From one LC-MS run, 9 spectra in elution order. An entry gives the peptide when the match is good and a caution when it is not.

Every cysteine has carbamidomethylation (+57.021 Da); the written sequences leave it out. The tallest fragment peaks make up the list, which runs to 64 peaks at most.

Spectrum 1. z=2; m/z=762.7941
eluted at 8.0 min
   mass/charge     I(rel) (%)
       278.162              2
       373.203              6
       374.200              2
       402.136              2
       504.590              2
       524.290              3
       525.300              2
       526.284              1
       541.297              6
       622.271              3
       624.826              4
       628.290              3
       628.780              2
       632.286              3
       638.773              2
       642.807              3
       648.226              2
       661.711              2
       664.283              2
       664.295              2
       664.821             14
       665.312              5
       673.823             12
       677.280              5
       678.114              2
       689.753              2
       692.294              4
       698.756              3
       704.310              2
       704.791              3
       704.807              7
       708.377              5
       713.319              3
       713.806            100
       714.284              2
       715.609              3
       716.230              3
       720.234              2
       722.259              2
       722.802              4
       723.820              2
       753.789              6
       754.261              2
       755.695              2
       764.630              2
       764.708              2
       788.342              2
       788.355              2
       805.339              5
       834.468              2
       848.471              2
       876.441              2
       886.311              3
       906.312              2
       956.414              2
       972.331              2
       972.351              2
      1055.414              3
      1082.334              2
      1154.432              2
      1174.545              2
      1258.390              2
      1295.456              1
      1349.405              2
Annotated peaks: 373.203 -> y3 +PEK, 541.297 -> y5 +PA, 805.339 -> y7 +PS(ph), 972.351 -> y8 +S(ph), 1295.456 -> y10 +S(ph)R, 648.226 -> y10^2+, 720.234 -> b5, 689.753 -> b11^2+, 622.271 -> b5-H3PO4, 886.311 -> b7-H3PO4, 713.806 -> precursor-H3PO4^2+, 753.789 -> precursor-H2O^2+
Plausible peptides:
* TKS(ph)RS(ph)PS(ph)PAPEK: about even

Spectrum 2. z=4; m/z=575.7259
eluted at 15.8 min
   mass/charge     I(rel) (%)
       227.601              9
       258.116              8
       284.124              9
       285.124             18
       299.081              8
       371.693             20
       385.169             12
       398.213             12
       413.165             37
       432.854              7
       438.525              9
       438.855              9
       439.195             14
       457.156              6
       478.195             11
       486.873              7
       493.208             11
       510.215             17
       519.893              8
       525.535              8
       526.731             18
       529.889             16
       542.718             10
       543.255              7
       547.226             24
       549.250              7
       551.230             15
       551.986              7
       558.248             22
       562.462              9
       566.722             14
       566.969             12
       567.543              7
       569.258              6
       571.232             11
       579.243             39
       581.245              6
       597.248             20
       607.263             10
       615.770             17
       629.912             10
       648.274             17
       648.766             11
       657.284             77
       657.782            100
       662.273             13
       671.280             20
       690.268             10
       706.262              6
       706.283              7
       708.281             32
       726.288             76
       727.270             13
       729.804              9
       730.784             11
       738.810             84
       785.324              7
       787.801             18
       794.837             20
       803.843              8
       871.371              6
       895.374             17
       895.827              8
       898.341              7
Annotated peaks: 398.213 -> y3 +HNK, 371.693 -> y6^2+ +TKD, 558.248 -> y9^2+ +EED, 615.770 -> y10^2+ +D, 706.262 -> y11^2+ +T(ph), 787.801 -> y12^2+ +Y, 525.535 -> y12^3+, 895.827 -> y14^2+ +SE, 629.912 -> y15^3+ +P, 284.124 -> b3 +PGE, 413.165 -> b4 +E, 510.215 -> b5 +P, 597.248 -> b6 +S, 726.288 -> b7 +E, 549.250 -> y9-H2O^2+, 657.284 -> y11-H3PO4^2+, 738.810 -> y12-H3PO4^2+, 895.374 -> y15-H3PO4^2+, 579.243 -> b6-H2O, 708.281 -> b7-H2O, 385.169 -> a4, 551.230 -> precursor-H3PO4^4+, 657.782 -> y11-H3PO4^2+ iso1
Plausible peptides:
* PGEEPSEYT(ph)DEEDTKDHNK: almost certain
Mods: phosphorylation on T9 | Precursor error: -2.5 ppm | Bond coverage: 10 of 18

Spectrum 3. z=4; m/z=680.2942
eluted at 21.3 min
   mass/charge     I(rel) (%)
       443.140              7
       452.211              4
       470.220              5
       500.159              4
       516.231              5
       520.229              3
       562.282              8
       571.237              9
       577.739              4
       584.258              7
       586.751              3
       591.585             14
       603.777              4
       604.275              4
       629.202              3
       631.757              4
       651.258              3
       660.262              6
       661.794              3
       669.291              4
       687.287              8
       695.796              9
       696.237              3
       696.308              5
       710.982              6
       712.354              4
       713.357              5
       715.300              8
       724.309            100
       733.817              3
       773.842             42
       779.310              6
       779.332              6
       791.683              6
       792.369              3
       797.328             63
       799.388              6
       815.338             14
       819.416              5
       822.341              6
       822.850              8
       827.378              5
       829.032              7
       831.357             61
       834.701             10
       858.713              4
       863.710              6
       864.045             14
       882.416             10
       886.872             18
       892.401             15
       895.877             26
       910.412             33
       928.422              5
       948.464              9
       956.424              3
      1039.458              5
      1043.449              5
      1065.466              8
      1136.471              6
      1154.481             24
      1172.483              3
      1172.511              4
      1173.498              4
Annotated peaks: 562.282 -> y5, 819.416 -> y7 +EK, 948.464 -> y8 +E, 603.777 -> y10^2+ +EE, 695.796 -> y12^2+ +S(-h2o)D, 724.309 -> y13^2+ +G, 773.842 -> y14^2+ +V, 516.231 -> y14^3+, 831.357 -> y15^2+ +D, 895.877 -> y16^2+ +E, 1065.466 -> y19^2+ +PEI, 791.683 -> y21^3+ +DK, 834.701 -> y22^3+ +E, 863.710 -> y23^3+ +S, 815.338 -> b7, 928.422 -> b8 +I, 1172.483 -> b10 +ED, 586.751 -> b10^2+, 687.287 -> y12-NH3^2+, 715.300 -> y13-H2O^2+, 822.850 -> y15-NH3^2+, 886.872 -> y16-H2O^2+, 443.140 -> b4-H2O, 571.237 -> b5-H2O, 797.328 -> b7-H2O, 910.412 -> b8-H2O, 1039.458 -> b9-H2O, 520.229 -> b9-H2O^2+, 1154.481 -> b10-H2O, 577.739 -> b10-H2O^2+, 470.220 -> internal EDKP, 604.275 -> y10^2+ iso1, 864.045 -> y23^3+ iso1
Plausible peptides:
* ESEDKPEIEDVGS(-h2o)DEEEEKKDGDK: more likely than not
* ESEDKPEIEDVGSD(-h2o)EEEEKKDGDK: less likely
Too few site-determining ions to place the modification firmly.

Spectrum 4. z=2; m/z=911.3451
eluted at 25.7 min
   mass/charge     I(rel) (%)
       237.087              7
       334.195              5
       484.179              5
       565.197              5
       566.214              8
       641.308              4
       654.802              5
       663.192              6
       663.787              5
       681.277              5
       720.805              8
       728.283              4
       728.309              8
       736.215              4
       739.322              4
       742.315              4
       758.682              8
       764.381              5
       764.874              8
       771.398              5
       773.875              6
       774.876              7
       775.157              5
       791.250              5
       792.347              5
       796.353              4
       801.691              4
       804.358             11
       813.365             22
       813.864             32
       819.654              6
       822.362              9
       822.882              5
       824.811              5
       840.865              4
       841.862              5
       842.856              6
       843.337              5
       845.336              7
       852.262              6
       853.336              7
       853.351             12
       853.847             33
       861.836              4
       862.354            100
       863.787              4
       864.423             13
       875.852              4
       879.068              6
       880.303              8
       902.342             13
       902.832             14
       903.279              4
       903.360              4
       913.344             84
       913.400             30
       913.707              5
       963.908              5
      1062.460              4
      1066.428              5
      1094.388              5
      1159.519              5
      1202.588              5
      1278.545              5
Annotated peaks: -
Plausible peptides: none found

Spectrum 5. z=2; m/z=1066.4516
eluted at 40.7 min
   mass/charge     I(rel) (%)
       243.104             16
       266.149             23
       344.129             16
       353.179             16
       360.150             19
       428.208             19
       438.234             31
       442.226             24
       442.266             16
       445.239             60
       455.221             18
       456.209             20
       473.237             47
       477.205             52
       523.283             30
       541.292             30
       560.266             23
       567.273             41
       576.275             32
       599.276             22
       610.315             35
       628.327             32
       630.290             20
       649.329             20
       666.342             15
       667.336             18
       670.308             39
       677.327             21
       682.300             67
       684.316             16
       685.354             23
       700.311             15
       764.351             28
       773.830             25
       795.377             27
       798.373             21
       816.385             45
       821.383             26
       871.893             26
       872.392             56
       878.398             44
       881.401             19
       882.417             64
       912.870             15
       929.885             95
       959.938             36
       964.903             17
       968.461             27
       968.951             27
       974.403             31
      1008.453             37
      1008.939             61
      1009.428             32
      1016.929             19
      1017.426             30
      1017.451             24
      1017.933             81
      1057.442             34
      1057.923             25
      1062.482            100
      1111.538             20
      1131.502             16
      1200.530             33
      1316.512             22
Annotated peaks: 243.104 -> y2 +SH, 477.205 -> y4 +SF, 576.275 -> y5 +V, 677.327 -> y6 +T, 764.351 -> y7 +S, 821.383 -> y8 +G, 878.398 -> y9 +G, 1062.482 -> y11 +PS, 1316.512 -> y13 +SS(ph), 929.885 -> y19^2+, 1016.929 -> y21^2+ +SS, 541.292 -> b6, 628.327 -> b7 +S, 685.354 -> b8 +G, 816.385 -> b9 +M, 1131.502 -> y12-H3PO4, 353.179 -> b4-H2O, 523.283 -> b6-H2O, 610.315 -> b7-H2O, 667.336 -> b8-H2O, 798.373 -> b9-H2O, 1017.451 -> precursor-H3PO4^2+, 1057.442 -> precursor-H2O^2+, 1057.923 -> precursor-NH3^2+, 1017.426 -> y21^2+ iso1
Plausible peptides:
* VSSPVASGMSS(ph)PSGGSTVSFSH: highly likely
* VSSPVASGMS(ph)SPSGGSTVSFSH: less likely
Too few site-determining ions to place the modification firmly.
Mods: phosphorylation on S11 | Precursor error: -2.0 ppm | Bond coverage: 14 of 21

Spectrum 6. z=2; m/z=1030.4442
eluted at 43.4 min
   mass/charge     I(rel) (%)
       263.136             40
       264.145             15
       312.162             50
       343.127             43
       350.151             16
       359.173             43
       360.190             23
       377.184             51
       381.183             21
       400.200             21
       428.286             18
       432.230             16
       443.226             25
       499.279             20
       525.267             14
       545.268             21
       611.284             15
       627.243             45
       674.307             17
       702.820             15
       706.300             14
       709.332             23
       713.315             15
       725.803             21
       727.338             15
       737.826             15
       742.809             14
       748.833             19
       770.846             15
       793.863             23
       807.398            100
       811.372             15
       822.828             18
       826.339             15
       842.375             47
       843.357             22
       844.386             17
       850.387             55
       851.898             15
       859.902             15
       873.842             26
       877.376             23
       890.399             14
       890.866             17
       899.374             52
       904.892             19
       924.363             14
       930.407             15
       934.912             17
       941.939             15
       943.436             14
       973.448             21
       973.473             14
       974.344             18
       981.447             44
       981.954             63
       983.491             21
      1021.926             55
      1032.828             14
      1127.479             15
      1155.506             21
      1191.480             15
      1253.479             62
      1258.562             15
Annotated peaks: 263.136 -> y2 +PF, 377.184 -> y3 +N, 611.284 -> y5 +YA, 807.398 -> y7 +PV, 1253.479 -> b10, 627.243 -> b10^2+, 899.374 -> b15^2+, 359.173 -> y3-H2O, 674.307 -> y11-H2O^2+, 312.162 -> b3-H2O, 1155.506 -> b10-H3PO4, 850.387 -> b15-H3PO4^2+, 890.866 -> b15-NH3^2+, 981.447 -> precursor-H3PO4^2+, 1021.926 -> precursor-NH3^2+, 360.190 -> internal PVY, 545.268 -> internal PVYAN, 981.954 -> precursor-H3PO4^2+ iso1
Plausible peptides:
* NSKS(ph)PTEYHEPVYANPF: about even
* NS(ph)KSPTEYHEPVYANPF: less likely
Too few site-determining ions to place the modification firmly.

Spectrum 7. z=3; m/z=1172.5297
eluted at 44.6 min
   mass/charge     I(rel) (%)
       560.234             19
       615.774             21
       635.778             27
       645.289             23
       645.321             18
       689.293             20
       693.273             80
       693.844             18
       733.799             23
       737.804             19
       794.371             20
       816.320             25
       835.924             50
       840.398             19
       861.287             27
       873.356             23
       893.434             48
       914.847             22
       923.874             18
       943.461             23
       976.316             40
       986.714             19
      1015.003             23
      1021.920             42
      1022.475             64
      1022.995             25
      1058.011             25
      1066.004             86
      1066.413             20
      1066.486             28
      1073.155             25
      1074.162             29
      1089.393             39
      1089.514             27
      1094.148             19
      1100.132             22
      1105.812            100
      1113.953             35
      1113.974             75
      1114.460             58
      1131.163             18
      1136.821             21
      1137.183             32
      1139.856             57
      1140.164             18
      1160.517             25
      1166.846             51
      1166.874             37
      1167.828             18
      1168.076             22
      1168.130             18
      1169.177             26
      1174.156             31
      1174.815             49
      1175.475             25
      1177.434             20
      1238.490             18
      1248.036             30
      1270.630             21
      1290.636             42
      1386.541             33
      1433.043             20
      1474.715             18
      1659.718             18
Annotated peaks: 861.287 -> y8, 976.316 -> y9 +N(deam), 1089.393 -> y10 +L, 693.273 -> y13^2+ +PAQ, 794.371 -> b7, 893.434 -> b8 +V, 1022.475 -> b9 +E, 645.321 -> b12^2+ +GPL, 693.844 -> b13^2+ +P, 914.847 -> y18-NH3^2+
Plausible peptides:
* VTPTEEHVEGPLPSPVTNGTSPAQLN(deam)GGSACS(ph)SR via the M+1 peak: more likely than not

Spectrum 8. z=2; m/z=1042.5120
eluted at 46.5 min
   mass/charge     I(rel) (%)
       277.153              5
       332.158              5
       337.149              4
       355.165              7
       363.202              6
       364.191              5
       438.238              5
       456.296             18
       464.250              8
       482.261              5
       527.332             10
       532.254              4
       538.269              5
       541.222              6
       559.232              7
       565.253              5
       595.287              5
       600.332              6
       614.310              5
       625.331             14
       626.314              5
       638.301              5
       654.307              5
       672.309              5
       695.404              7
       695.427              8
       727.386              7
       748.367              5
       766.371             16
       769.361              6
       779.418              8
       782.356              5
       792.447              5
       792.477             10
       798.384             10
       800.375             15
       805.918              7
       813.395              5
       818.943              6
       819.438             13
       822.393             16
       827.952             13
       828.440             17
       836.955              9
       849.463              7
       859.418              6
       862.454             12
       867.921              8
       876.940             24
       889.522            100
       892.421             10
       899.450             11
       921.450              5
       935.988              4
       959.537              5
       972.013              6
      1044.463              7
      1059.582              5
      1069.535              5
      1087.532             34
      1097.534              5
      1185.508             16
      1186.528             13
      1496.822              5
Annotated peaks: 456.296 -> y4, 527.332 -> y5 +A, 695.427 -> y7 +PA, 792.477 -> y8 +P, 889.522 -> y9 +P, 876.940 -> y17^2+, 332.158 -> b3 +PFS, 625.331 -> b6 +PPV, 1059.582 -> y11-H3PO4, 779.418 -> y16-H3PO4^2+, 827.952 -> y17-H3PO4^2+, 867.921 -> y17-H2O^2+, 1097.534 -> b11-H3PO4, 363.202 -> internal PPPA, 482.261 -> internal PPVTS
Plausible peptides:
* PFSPPVTSNTS(ph)PPPAAPLAR: more likely than not
* PFSPPVTS(ph)NTSPPPAAPLAR: less likely
* PFSPPVTSNT(ph)SPPPAAPLAR: less likely
* PFSPPVT(ph)SNTSPPPAAPLAR: less likely
Too few site-determining ions to place the modification firmly.

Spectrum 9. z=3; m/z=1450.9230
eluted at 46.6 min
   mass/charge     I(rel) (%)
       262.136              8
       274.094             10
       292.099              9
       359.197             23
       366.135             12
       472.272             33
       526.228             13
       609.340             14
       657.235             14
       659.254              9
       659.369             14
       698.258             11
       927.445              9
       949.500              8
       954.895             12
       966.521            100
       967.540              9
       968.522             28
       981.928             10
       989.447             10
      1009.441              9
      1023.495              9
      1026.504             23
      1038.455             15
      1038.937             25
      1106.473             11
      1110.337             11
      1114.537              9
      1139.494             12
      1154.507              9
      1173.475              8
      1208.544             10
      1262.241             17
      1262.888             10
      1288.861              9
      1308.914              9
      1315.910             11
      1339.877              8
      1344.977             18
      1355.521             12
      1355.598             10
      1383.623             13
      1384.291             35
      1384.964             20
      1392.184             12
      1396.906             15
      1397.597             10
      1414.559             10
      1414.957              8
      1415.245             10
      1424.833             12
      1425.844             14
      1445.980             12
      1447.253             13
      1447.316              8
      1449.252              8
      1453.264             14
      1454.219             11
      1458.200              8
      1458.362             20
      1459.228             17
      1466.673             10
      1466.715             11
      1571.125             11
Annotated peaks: 262.136 -> y2 +DK, 359.197 -> y3 +P, 472.272 -> y4 +L, 966.521 -> y9, 1038.455 -> y19^2+, 927.445 -> b10, 1026.504 -> b11 +V, 949.500 -> y9-NH3, 989.447 -> y19-H3PO4^2+, 1414.559 -> y25-NH3^2+, 1571.125 -> y28-NH3^2+
Plausible peptides:
* APTPVSASSEVS(ph)PESQEDS(ph)ETPAEEDS(ph)GSEQPPNSVLPDK: less likely
* APTPVSASSEVS(ph)PESQEDSET(ph)PAEEDS(ph)GSEQPPNSVLPDK: less likely
* APTPVSASSEVSPESQEDS(ph)ET(ph)PAEEDSGS(ph)EQPPNSVLPDK: less likely
Too few site-determining ions to place the modification firmly.

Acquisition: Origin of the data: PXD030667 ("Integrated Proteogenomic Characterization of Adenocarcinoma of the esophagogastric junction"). The sample analysed here came from Homo sapiens. The digesting enzyme was trypsin. These spectra were measured on autoflex.